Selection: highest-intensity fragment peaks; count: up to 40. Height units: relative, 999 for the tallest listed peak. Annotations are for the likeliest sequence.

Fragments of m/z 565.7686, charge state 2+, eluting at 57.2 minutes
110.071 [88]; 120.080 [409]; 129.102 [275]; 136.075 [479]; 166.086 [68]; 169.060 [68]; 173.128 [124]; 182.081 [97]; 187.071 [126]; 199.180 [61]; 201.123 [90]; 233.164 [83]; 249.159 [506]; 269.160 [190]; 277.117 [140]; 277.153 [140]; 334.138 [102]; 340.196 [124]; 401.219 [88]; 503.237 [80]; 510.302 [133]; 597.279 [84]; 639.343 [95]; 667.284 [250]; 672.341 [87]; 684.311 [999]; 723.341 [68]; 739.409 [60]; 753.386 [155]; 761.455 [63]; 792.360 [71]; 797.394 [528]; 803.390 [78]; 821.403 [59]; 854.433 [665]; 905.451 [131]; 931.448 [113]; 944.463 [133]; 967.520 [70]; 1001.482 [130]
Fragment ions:
ion	m/z
y1	182.081
y4	597.279
y5	684.311
y6	797.394
y7	944.463
y8	1001.482
b2	187.071
b3	334.138
y5-NH3	667.284
b2-H2O	169.060
b6-H2O	672.341
b7-H2O	803.390
b8-H2O	931.448
internal-IS-CO	173.128
internal-IS	201.123
internal-SRMQ	503.237
Imm-F	120.080
Imm-Y	136.075
Match: EGFISRMQY (confidence 0.99)
Mass error: +0.0 ppm
Intensity explained: 54%
Cleavages seen: 6 of 8
Measured neutral mass: 1129.523 Da
Stretches of unproven order: R6-Q8

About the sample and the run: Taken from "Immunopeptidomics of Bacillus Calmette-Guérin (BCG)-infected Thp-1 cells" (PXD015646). Sample details: organism: Homo sapiens infected with Mycobacterium bovis BCG; strain: THP-1; material: macrophage-like cells (PMA-differentiated); treatment: infection with BCG-GFP; extract: HLA class I-bound peptides (W6/32 immunoprecipitation); fraction: pooled even HPLC fractions. These peptides were analyzed without prior protease digestion. Recorded on Orbitrap Fusion Lumos.